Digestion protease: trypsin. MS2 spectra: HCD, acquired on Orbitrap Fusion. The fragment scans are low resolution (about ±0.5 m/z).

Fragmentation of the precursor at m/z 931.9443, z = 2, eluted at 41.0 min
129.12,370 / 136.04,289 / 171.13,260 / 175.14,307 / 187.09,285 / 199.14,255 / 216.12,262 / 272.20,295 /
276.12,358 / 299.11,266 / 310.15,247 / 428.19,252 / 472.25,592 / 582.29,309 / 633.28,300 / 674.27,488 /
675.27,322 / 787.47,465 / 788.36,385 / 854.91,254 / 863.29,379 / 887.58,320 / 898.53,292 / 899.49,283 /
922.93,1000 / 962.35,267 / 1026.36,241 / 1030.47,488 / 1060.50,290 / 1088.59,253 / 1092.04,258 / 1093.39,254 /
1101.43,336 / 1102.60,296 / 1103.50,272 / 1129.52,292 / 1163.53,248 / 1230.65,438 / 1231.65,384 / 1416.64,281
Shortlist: {"HN[Deamidated]GHWTVELNSDSIPR": "95%"}
Modified residues: deamidation on N2
Calculated monoisotopic mass: 1861.8707 Da
Precursor neutral mass: 1861.874 Da
Order not fixed by the main ion series: N2-G3, L9-N10, S11-D12, S13-I14
Ion assignments:
m/z 175.14: y1
m/z 272.20: y2
m/z 472.25: y4
m/z 674.27: y6
m/z 1030.47: y9
m/z 1129.52: y10
m/z 1230.65: y11
m/z 1416.64: y12
m/z 863.29: y15^2
m/z 310.15: b3
m/z 633.28: b5
m/z 962.35: b8
m/z 922.93: parent-H2O^2
m/z 1231.65: y11 isotope